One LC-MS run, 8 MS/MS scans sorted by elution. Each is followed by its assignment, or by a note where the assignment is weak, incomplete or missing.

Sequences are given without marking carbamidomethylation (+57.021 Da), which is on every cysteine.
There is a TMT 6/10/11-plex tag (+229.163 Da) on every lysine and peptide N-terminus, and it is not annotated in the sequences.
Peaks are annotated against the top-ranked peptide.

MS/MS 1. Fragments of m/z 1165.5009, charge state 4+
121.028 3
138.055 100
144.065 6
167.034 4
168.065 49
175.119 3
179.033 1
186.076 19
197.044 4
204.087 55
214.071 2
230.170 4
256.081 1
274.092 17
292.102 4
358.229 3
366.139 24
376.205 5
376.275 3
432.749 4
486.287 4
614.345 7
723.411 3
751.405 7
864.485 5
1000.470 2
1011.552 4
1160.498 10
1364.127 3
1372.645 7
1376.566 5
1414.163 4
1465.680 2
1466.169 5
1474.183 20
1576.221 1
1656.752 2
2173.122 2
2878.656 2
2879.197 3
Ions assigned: no assignments
Matches: no peptide assigned

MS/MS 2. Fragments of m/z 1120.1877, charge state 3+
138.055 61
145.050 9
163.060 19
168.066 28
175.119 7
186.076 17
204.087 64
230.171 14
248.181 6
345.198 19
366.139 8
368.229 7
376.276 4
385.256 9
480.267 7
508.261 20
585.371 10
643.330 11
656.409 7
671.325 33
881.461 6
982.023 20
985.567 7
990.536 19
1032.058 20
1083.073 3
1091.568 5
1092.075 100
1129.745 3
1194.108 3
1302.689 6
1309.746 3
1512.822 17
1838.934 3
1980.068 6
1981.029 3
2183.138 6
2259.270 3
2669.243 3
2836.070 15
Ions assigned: 175.119 = y1 | 385.256 = y3 | 585.371 = y5 | 656.409 = y6 | 985.567 = y9 | 1309.746 = y12 | 345.198 = b1 | 508.261 = b2 | 671.325 = b3 | 881.461 = b5 | 368.229 = y3-NH3 | 480.267 = a2 | 643.330 = a3 | 138.055 = HexNAc fragment oxonium | 168.066 = HexNAc-2H2O oxonium | 186.076 = HexNAc-H2O oxonium | 204.087 = HexNAc oxonium | 366.139 = HexHexNAc oxonium | 990.536 = Y0++ | 1092.075 = Y1++ | 1980.068 = Y0 | 2183.138 = Y1 | 230.171 = whole tag
Matches:
- DYYPIN(+1378.48)ESLASLPLR 0.90
Intensity explained: 77%
Bonds covered: 9 of 14
Source protein: Putative lipid scramblase CLPTM1 (CLPTM1, O96005)

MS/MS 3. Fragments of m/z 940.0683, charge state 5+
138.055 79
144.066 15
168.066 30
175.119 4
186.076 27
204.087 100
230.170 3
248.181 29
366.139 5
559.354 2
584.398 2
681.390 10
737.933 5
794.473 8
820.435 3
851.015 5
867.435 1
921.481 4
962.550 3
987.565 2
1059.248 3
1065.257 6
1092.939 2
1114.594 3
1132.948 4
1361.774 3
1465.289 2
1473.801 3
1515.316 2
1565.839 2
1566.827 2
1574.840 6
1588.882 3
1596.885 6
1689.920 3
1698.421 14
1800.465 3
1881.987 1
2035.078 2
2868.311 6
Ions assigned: 175.119 = y1 | 559.354 = y5 | 820.435 = y7 | 921.481 = y8 | 1361.774 = b10 | 681.390 = b10++ | 737.933 = b11++ | 794.473 = b12++ | 851.015 = b13++ | 987.565 = b16++ | 138.055 = HexNAc fragment oxonium | 144.066 = HexNAc fragment oxonium | 168.066 = HexNAc-2H2O oxonium | 186.076 = HexNAc-H2O oxonium | 204.087 = HexNAc oxonium | 366.139 = HexHexNAc oxonium | 1596.885 = Y0++ | 1698.421 = Y1++ | 230.170 = whole tag
Matches:
- LSLHRPALEDLLLGSEAN(+1501.56)LTCTLTGLR isolated at M+2 0.90
Intensity explained: 79%
Bonds covered: 9 of 26

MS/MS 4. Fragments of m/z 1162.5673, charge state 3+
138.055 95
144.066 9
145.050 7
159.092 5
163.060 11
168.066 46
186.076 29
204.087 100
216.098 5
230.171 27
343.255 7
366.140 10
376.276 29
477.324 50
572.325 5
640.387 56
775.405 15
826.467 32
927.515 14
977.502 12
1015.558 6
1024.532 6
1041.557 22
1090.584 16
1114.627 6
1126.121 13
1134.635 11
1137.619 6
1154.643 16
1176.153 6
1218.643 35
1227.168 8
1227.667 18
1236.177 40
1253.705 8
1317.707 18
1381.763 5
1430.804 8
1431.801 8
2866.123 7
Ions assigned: 376.276 = y1 | 477.324 = y2 | 640.387 = y3 | 826.467 = y4 | 927.515 = y5 | 1041.557 = y6 | 1154.643 = y7 | 1253.705 = y8 | 1381.763 = y9 | 343.255 = b1 | 572.325 = b3 | 1015.558 = b7 | 1114.627 = b8 | 1024.532 = y6-NH3 | 1137.619 = y7-NH3 | 138.055 = HexNAc fragment oxonium | 144.066 = HexNAc fragment oxonium | 168.066 = HexNAc-2H2O oxonium | 186.076 = HexNAc-H2O oxonium | 204.087 = HexNAc oxonium | 366.140 = HexHexNAc oxonium | 1134.635 = Y0++ | 1236.177 = Y1++ | 216.098 = internal NT | 159.092 = immonium W | 230.171 = whole tag
Matches:
- LN(+1216.42)DTTLQVLNTWYTK isolated at M+1 0.90
Intensity explained: 78%
Bonds covered: 11 of 14
Source protein: Olfactomedin-4 (OLFM4, Q6UX06)

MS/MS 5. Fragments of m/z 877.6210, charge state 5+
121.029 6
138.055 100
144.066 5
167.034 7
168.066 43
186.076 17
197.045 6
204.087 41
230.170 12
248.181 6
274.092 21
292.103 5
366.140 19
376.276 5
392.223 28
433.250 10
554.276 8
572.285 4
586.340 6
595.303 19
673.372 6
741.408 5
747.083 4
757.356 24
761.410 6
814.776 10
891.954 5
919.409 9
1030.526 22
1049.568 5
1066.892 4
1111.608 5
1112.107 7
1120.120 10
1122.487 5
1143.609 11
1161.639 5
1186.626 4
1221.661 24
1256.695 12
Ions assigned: 376.276 = y1 | 586.340 = b3 | 673.372 = b4 | 1030.526 = b7 | 1143.609 = b8 | 1256.695 = b9 | 761.410 = b11++ | 138.055 = HexNAc fragment oxonium | 144.066 = HexNAc fragment oxonium | 168.066 = HexNAc-2H2O oxonium | 186.076 = HexNAc-H2O oxonium | 204.087 = HexNAc oxonium | 366.140 = HexHexNAc oxonium | 747.083 = Y0+++ | 814.776 = Y1+++ | 1120.120 = Y0++ | 1221.661 = Y1++ | 230.170 = whole tag
Matches:
- DLQSLEDILHQVENK plus an N-glycan near 2143 Da; its composition is open, taking the precursor as the M+2 isotope peak 0.90

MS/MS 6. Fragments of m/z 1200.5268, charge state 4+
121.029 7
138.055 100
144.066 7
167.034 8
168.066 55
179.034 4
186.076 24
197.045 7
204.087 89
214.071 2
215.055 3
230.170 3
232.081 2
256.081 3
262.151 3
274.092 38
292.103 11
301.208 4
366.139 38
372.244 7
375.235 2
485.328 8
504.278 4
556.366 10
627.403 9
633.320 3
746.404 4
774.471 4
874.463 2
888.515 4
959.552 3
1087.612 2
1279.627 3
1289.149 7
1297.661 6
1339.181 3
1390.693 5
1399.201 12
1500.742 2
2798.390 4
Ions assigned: 262.151 = y2 | 375.235 = y3 | 504.278 = y4 | 633.320 = y5 | 746.404 = y6 | 874.463 = y7 | 1279.627 = y11 | 301.208 = b1 | 372.244 = b2 | 485.328 = b3 | 556.366 = b4 | 627.403 = b5 | 774.471 = b6 | 888.515 = b7 | 959.552 = b8 | 1087.612 = b9 | 138.055 = HexNAc fragment oxonium | 144.066 = HexNAc fragment oxonium | 168.066 = HexNAc-2H2O oxonium | 186.076 = HexNAc-H2O oxonium | 204.087 = HexNAc oxonium | 274.092 = NeuAc-H2O oxonium | 292.103 = NeuAc oxonium | 366.139 = HexHexNAc oxonium | 1399.201 = Y1++ | 1500.742 = Y2++ | 230.170 = whole tag
Matches:
- AALAAFNAQNN(+2204.77)GSNFQLEEISR 0.90
Intensity explained: 88%
Bonds covered: 16 of 21
Source protein: Alpha-2-HS-glycoprotein (AHSG, P02765)

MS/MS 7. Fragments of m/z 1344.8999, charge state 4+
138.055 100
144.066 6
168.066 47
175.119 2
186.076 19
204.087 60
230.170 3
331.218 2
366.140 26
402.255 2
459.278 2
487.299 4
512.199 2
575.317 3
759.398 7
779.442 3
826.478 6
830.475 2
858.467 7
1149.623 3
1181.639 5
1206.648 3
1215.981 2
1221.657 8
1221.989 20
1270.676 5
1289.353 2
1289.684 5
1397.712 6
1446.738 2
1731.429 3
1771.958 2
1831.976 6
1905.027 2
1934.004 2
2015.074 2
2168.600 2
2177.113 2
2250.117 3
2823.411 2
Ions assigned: 175.119 = y1 | 487.299 = y5 | 826.478 = y8 | 1149.623 = y11 | 575.317 = y11++ | 1206.648 = y12 | 331.218 = b1 | 402.255 = b2 | 459.278 = b3 | 759.398 = b5 | 858.467 = b6 | 1289.684 = y13-H2O | 830.475 = a6 | 138.055 = HexNAc fragment oxonium | 144.066 = HexNAc fragment oxonium | 168.066 = HexNAc-2H2O oxonium | 186.076 = HexNAc-H2O oxonium | 204.087 = HexNAc oxonium | 366.140 = HexHexNAc oxonium | 512.199 = HexHexNAcFuc oxonium | 1221.657 = Y1+++ | 1289.353 = Y2+++ | 1831.976 = Y1++ | 230.170 = whole tag | 1221.989 = Y1+++ M+1
Matches:
- TAGWNVPIGTLRPFLNWTGPPEPIEAAVAR with an N-glycan of about 1915 Da, composition not settled, taking the precursor as the M+2 isotope peak 0.90

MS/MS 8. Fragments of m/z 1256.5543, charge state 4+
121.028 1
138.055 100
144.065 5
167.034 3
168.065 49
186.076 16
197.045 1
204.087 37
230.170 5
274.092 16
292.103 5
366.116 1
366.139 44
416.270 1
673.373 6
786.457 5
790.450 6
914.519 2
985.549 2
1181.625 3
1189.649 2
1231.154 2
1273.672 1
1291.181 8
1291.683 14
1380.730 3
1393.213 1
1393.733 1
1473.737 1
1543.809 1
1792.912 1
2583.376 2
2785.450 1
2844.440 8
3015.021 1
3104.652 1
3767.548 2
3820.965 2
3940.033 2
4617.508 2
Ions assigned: 1393.733 = y9 | 416.270 = b2 | 673.373 = b4 | 786.457 = b5 | 914.519 = b6 | 985.549 = b7 | 1380.730 = b10 | 1543.809 = b11 | 138.055 = HexNAc fragment oxonium | 144.065 = HexNAc fragment oxonium | 168.065 = HexNAc-2H2O oxonium | 186.076 = HexNAc-H2O oxonium | 204.087 = HexNAc oxonium | 274.092 = NeuAc-H2O oxonium | 292.103 = NeuAc oxonium | 366.139 = HexHexNAc oxonium | 1189.649 = Y0++ | 1291.181 = Y1++ | 1473.737 = Y3++ | 230.170 = whole tag | 1291.683 = Y1++ M+1
Matches:
- SVQEIQATFFYFTPN(+2643.94)K isolated at M+1 0.90
Intensity explained: 88%
Bonds covered: 7 of 15

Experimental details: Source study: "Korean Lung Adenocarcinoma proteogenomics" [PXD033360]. Species: Homo sapiens. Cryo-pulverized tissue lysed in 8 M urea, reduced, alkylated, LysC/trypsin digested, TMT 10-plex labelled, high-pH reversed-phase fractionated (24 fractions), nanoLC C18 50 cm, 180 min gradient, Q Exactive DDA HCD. Sample details: material: lung tissue; clinical group: never-smoker lung adenocarcinoma without EGFR or ALK alteration; extract: tryptic peptides, high-pH reversed-phase fraction, global proteome; fraction: 15. Peptides were produced with trypsin as the protease. For these measurements the instrument was Q Exactive and fragmentation was done by HCD.